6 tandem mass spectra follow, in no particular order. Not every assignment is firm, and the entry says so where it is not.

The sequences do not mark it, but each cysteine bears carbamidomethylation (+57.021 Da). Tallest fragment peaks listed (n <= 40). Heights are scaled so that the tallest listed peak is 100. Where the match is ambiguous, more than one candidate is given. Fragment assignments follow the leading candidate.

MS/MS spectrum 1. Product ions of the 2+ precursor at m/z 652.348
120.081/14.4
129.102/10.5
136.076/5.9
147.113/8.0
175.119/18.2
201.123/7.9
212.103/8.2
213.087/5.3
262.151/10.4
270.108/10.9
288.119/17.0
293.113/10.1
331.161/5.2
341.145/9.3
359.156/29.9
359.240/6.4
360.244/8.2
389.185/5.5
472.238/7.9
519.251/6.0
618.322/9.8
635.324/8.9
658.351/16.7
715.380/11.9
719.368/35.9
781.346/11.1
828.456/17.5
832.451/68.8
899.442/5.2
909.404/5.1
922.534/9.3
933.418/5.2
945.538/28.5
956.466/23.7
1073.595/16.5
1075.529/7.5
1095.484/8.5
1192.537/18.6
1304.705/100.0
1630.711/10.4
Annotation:
- y1 +R, 175.119
- y2 +S, 262.151
- y4 +QE, 519.251
- y5 +V, 618.322
- y6 +T, 719.368
- y7 +L, 832.451
- y8 +I, 945.538
- y10 +GA, 1073.595
- b3 +[+42.0106]-TSG, 288.119
- b4 +A, 359.156
- b5 +I, 472.238
- b2-H2O, 213.087
- b3-H2O, 270.108
- b4-H2O, 341.145
- a4, 331.161
- int TV, 201.123
Likeliest peptide: [+42.0106]-TSGAILTVQESR, highly likely
Mods: acetylation on the N-terminus
Bonds covered: 9 of 11
Precursor neutral mass: 1302.681 Da

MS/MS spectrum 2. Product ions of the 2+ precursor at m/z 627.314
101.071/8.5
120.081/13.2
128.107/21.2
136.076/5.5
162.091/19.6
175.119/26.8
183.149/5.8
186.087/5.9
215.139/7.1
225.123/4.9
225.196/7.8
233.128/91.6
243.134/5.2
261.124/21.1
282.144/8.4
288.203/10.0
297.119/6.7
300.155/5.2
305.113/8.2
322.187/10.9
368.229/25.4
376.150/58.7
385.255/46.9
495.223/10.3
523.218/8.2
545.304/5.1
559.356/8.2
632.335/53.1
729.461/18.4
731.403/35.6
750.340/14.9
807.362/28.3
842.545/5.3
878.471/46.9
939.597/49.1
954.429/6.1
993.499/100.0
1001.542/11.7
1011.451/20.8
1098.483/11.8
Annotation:
- y1 +R, 175.119
- y6, 632.335
- y7 +V, 731.403
- y8 +F, 878.471
- b3 +TME[+14.0157], 376.150
- b4 +F, 523.218
- a4, 495.223
- int AVE-H2O, 282.144
- int AVE, 300.155
- imm F, 120.081
Likeliest peptide: TME[+14.0157]FVGTAVER, about even
Precursor neutral mass: 1252.613 Da

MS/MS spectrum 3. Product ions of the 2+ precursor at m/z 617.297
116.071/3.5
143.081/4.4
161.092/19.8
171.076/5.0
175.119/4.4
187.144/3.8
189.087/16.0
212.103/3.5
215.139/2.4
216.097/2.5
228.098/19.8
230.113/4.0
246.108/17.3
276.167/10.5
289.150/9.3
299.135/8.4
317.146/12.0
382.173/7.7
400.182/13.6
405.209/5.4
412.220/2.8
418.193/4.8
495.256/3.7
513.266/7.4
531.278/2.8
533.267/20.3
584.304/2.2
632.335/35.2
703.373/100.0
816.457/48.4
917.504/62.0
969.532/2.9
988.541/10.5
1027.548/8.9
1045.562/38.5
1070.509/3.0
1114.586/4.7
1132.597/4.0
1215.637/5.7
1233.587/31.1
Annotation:
- y1 +R, 175.119
- y2 +T, 276.167
- y10, 1070.509
- prec, 1233.587
Likeliest peptide: [+26.0157]-HGGISTEYSTR, less likely
Precursor neutral mass: 1232.579 Da

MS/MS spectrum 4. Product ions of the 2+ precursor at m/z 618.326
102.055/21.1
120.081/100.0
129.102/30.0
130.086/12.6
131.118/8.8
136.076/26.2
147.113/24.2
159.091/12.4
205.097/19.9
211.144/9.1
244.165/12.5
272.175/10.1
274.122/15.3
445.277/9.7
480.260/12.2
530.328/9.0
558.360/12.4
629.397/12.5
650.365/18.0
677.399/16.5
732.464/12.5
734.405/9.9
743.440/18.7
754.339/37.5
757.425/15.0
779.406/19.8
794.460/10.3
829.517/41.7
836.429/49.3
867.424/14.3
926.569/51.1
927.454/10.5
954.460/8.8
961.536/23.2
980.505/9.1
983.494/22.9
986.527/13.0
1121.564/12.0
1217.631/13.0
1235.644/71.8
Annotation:
- y1 +K, 147.113
- y2 +P, 244.165
- y6, 734.405
- y8 +NL, 961.536
- y9 +C, 1121.564
- b2 +LC, 274.122
- y1-H2O, 129.102
- y1-NH3, 130.086
- imm E, 102.055
- imm F, 120.081
Likeliest peptide: LCNLELFTPK at M+1, highly likely
Mods: only the fixed ones
Bonds covered: 5 of 9
Precursor neutral mass: 1234.637 Da (M+1 peak)

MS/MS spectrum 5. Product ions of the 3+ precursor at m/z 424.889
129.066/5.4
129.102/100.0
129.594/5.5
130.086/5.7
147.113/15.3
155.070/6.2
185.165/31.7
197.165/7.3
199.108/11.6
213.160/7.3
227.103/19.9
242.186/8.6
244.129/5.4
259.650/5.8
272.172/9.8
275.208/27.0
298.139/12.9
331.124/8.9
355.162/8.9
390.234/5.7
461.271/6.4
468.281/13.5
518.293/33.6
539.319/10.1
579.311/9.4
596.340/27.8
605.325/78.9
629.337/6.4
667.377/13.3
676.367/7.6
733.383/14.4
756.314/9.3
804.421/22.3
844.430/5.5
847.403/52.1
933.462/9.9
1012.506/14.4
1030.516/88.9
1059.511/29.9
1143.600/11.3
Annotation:
- y2 +PR, 272.172
- y5 +NN[+0.9840]K, 629.337
- y7 +NT, 844.430
- b2 +LV, 213.160
- a2, 185.165
Likeliest peptide: LVTDNTNN[+0.9840]KPR, less likely; alternatively LVTDNTN[+0.9840]NKPR, less likely
Precursor neutral mass: 1271.645 Da

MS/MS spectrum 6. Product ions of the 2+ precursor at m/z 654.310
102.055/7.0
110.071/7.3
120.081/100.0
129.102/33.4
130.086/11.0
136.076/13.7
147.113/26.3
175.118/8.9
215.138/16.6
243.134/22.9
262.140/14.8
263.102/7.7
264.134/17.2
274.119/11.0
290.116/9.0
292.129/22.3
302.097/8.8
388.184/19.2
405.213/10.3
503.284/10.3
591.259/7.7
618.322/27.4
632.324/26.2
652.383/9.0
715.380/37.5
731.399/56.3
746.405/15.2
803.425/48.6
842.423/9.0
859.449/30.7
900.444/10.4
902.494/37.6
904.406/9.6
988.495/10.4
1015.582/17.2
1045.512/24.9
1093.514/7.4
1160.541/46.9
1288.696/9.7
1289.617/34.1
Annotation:
- y1 +K, 147.113
- y2 +D, 262.140
- y4 +QL, 503.284
- y5 +E, 632.324
- y6 +V, 731.399
- y7 +Q, 859.449
- y8 +E, 988.495
- y9 +G, 1045.512
- y10 +N[+0.9840], 1160.541
- b2 +FN[+0.9840], 263.102
- y1-H2O, 129.102
- y1-NH3, 130.086
- y7-NH3, 842.423
- a3, 292.129
- int N[+0.9840]GE, 302.097
- imm E, 102.055
- imm F, 120.081
Likeliest peptide: FN[+0.9840]GEQVEQLDK, almost certain
Mods: deamidation on N2
Bonds covered: 9 of 10
Precursor neutral mass: 1306.605 Da

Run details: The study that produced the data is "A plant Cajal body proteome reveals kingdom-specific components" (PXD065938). Species of origin: Nicotiana benthamiana. Formaldehyde-fixed leaves; FANS then FAPS of CoilinA-GFP particles, ultracentrifugation; or TurboID biotin labelling with streptavidin enrichment. SDS-PAGE in-gel digestion, C18 StageTips; nanoLC-MS/MS on Exploris 480 (top20 HCD) or Q Exactive HF (top7). Digest: trypsin. Where isotope peaks gave a fragment's charge, it was converted to its singly charged m/z.